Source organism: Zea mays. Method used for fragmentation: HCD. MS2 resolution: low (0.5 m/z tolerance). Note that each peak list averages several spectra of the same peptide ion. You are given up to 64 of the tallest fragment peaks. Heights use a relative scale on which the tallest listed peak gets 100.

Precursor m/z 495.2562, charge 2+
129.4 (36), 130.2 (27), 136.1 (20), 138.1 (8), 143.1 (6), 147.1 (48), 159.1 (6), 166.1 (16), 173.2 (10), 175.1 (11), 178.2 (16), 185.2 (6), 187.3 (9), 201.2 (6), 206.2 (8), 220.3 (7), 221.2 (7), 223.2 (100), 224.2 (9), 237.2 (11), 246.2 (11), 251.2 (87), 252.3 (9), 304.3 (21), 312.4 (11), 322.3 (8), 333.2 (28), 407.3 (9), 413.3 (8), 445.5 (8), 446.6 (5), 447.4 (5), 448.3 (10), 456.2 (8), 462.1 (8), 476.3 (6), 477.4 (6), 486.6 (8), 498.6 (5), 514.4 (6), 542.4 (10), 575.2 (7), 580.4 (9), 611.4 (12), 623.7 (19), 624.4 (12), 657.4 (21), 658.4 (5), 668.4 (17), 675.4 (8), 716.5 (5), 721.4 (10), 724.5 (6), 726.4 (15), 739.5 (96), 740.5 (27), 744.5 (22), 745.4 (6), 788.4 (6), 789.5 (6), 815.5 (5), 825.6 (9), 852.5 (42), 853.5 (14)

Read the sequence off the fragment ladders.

A neutral mass of 988.498 Da follows from the precursor at m/z 495.2562 with charge 2+.

Starting from water plus a proton (19.018), the y series reads from the C-terminus:
y1 147.1: +128.1 = K/Q
y2 246.2: +99.1 = V
y3 333.2: +87.0 = S
y4 448.3: +115.1 = D
y5 611.4: +163.1 = Y
y6 668.4: +57.0 = G
y7 739.5: +71.1 = A
y8 852.5: +113.0 = L/I
Mass difference, last y ion to MH+: 137.0 = H

b ladder, read from the N-terminal end, beginning with a proton (1.007):
b2 251.2: +250.2 = perhaps C + F, or C + M(+15.99), or H + L/I, or S + Y (order unknown)
b3 322.3: +71.1 = A
b5 542.4: +220.1 = perhaps G + Y (order unknown)
b6 657.4: +115.0 = D
b7 744.5: +87.1 = S
MH+ minus water minus the last b ion: 227.0 = perhaps A + R, or K/Q + V, or L/I + N (order unknown)

Answer: the peptide is HLAGYDSVK, with calculated mass 988.498 Da. The ladders do not distinguish L from I or K from Q.

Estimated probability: 99%
Marked peaks:
136.1: imm. Y
147.1: y1+
223.2: a2+
246.2: y2+
251.2: b2+
304.3: b3-H2O+
322.3: b3+
333.2: y3+
448.3: y4+
514.4: a5+
542.4: b5+
611.4: y5+
657.4: b6+
658.4: b6+ iso1
668.4: y6+
716.5: a7+
721.4: y7-H2O+
726.4: b7-H2O+
739.5: y7+
740.5: y7+ iso1
744.5: b7+
745.4: b7+ iso1
815.5: a8+
852.5: y8+
853.5: y8+ iso1